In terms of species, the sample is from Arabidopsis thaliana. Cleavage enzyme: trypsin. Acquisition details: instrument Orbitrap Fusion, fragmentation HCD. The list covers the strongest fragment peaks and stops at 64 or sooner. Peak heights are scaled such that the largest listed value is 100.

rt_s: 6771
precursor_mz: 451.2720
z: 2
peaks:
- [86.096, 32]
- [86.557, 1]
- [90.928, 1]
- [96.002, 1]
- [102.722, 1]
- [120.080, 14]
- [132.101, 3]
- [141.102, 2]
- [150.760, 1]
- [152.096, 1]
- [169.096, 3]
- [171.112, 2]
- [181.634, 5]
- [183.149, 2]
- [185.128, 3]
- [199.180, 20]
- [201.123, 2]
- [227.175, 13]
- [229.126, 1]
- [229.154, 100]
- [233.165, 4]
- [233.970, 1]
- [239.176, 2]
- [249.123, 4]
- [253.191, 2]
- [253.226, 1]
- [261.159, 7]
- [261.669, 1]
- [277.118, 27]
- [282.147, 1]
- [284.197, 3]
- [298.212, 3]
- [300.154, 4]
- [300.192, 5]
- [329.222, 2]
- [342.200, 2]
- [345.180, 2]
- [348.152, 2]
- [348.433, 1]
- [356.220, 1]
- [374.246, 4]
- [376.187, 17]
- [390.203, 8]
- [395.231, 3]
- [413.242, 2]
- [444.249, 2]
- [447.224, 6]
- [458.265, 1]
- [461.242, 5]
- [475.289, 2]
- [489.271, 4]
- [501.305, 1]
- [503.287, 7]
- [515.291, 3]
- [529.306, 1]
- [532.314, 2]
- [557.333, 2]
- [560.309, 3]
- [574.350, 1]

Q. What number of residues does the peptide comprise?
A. 8 amino acid residues.

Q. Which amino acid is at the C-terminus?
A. The residue is leucine or isoleucine (L/I).

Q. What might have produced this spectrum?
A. LLFEVAPL
Confidence: 0.98
Next best: -

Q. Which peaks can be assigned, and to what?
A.
86.096  imm(L/I)
120.080  imm(F)
132.101  y1
141.102  int(AP-CO)
169.096  int(AP)
171.112  int(VA)
199.180  a2
227.175  b2
229.154  y2
233.165  int(LF-CO)
249.123  int(FE-CO)
261.159  int(LF)
277.118  int(FE)
282.147  int(EVA-H2O)
300.154  int(EVA)
300.192  y3
374.246  b3
376.187  int(FEV)
390.203  int(LFE)
447.224  int(FEVA)
475.289  a4
489.271  int(LFEV)
503.287  b4

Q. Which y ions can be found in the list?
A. y1, y2 and y3.

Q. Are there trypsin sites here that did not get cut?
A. It has none.